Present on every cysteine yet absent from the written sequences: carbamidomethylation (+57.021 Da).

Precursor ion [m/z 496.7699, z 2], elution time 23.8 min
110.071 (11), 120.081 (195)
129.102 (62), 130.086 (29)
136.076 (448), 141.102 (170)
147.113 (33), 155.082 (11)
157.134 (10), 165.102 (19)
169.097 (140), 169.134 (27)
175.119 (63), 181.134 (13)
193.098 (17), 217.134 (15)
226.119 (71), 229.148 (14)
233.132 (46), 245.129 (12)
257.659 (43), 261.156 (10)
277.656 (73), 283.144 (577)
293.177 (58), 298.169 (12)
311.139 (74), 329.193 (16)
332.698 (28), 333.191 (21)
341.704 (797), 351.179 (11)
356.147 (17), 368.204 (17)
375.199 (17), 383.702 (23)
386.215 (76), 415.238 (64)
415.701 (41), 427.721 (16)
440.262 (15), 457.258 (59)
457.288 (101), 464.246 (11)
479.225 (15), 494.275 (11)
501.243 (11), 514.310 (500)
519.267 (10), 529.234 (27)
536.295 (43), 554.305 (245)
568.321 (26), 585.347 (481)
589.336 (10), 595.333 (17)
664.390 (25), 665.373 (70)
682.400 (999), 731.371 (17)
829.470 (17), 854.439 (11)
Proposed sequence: YFPAGPGRK (prob. 0.99)
Mods: none
Formula: C47H69N13O11
Matched intensity: 84%
Backbone bonds with an ion: 6 of 8
Source protein: Protein disulfide-isomerase A2 (PDIA2, Q13087)
Annotation:
120.081  imm. F
129.102  y1-H2O
130.086  y1-NH3
136.076  imm. Y
141.102  internal PA-CO
147.113  y1
155.082  internal GP
169.097  internal PA
217.134  internal FP-CO
226.119  internal PAG
229.148  y4++
245.129  internal FP
257.659  y5++
283.144  a2
293.177  y6++
311.139  b2
333.191  y7-NH3++
341.704  y7++
368.204  internal GPGR
415.238  y8++
440.262  y4-NH3
457.288  y4
479.225  b4
514.310  y5
536.295  internal PAGPGR
568.321  y6-NH3
585.347  y6
665.373  y7-NH3
682.400  y7
829.470  y8

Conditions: Source species: Homo sapiens. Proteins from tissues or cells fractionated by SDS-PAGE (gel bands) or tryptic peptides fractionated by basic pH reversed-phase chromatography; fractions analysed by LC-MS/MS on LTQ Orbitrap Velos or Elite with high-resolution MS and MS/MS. Recorded for this sample: clinical group: histologically normal; time: adult; material: pancreas; extract: basic reversed-phase peptide fractionation; method: basic reversed-phase fractionation, LTQ Orbitrap Elite; fraction: 09. Protease for the digest: trypsin. Fragmentation technique: HCD.